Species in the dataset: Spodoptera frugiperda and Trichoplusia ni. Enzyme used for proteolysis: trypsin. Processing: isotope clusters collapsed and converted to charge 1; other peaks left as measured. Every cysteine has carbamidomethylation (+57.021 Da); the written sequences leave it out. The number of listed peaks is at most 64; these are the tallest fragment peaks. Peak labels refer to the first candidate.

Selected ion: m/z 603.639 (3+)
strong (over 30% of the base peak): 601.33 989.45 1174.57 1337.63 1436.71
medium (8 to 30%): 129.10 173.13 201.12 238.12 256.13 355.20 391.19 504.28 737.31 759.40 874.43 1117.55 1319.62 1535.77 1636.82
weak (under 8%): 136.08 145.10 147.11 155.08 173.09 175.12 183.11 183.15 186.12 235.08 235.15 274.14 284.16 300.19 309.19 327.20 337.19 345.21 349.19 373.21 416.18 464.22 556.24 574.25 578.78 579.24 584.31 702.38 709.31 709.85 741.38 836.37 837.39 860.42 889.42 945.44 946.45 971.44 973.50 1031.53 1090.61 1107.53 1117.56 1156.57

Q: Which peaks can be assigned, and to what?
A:
y1 175.12
y3 391.19
y4 504.28
y5 601.33
y6 702.38
y7 759.40
y8 874.43
y9 989.45
y10 1117.55
y11 1174.57
y12 1337.63
y13 1436.71
y14 1535.77
y15 1636.82
b2 173.09
b3 274.14
b4 373.21
b11 1107.53
y5-NH3 584.31
y7-H2O 741.38
y9-H2O 971.44
y11-H2O 2+ 578.78
y12-H2O 1319.62
y16-H2O 2+ 860.42
b2-H2O 155.08
b3-H2O 256.13
b4-H2O 355.20
a2 145.10
a4 345.21
int TV-CO 173.13
int TV-H2O 183.11
int GK 186.12
int TV 201.12
int TVV 300.19
int YGK 349.19
int GKDD 416.18
int YGKD 464.22
imm Y 136.08

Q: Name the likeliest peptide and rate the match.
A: ATTVVYGKDDGTPLSER (99%)

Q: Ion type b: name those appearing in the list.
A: b2, b3, b4 and b11.

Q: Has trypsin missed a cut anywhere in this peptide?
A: 1 found, after K8.

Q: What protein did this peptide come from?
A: Neural/ectodermal development factor IMP-L2-like (LOC113505698, A0A7E5WVW4, Trichoplusia ni), residues 142 to 158.

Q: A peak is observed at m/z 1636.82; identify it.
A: The signal at m/z 1636.82 is annotated y15: the last 15 residues (TVVYGKDDGTPLSER), charge 1+.